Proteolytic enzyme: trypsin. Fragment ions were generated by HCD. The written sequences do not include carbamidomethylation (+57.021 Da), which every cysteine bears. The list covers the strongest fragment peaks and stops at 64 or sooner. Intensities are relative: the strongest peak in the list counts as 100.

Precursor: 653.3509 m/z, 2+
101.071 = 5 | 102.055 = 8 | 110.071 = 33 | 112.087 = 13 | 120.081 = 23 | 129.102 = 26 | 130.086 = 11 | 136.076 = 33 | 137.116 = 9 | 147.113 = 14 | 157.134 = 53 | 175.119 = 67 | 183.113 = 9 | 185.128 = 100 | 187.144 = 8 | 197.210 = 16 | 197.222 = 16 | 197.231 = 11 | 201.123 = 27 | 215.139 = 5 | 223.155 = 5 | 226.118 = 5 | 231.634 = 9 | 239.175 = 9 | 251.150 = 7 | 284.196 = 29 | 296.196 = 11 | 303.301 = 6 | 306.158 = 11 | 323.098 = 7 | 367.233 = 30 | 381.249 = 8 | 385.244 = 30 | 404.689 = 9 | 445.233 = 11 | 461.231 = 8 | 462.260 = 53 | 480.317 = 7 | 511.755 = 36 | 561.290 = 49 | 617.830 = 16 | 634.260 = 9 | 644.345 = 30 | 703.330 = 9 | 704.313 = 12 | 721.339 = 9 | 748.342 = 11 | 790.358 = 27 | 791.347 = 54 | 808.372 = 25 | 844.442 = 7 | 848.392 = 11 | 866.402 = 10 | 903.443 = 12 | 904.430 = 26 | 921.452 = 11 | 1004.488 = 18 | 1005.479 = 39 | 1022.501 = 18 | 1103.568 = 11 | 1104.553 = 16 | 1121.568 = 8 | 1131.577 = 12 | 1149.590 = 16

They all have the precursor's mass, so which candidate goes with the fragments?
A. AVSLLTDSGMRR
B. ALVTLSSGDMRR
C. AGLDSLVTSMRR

Best fit: B

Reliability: firm, 99%
Fragment matches:
175.119  y_1
462.260  y_3
721.339  y_6
808.372  y_7
404.689  y_7^2+
921.452  y_8
461.231  y_8^2+
1022.501  y_9
511.755  y_9^2+
1121.568  y_10
561.290  y_10^2+
617.830  y_11^2+
185.128  b_2
284.196  b_3
385.244  b_4
844.442  b_9
1131.577  b_11
445.233  y_3-17
703.330  y_6-18
704.313  y_6-17
790.358  y_7-18
791.347  y_7-17
903.443  y_8-18
904.430  y_8-17
1004.488  y_9-18
1005.479  y_9-17
1103.568  y_10-18
1104.553  y_10-17
367.233  b_4-18
480.317  b_5-18
157.134  a_2
644.345  p-18^2+
183.113  VT-18 internal
187.144  TL-28 internal
201.123  VT internal
215.139  TL internal
112.087  imm. R-17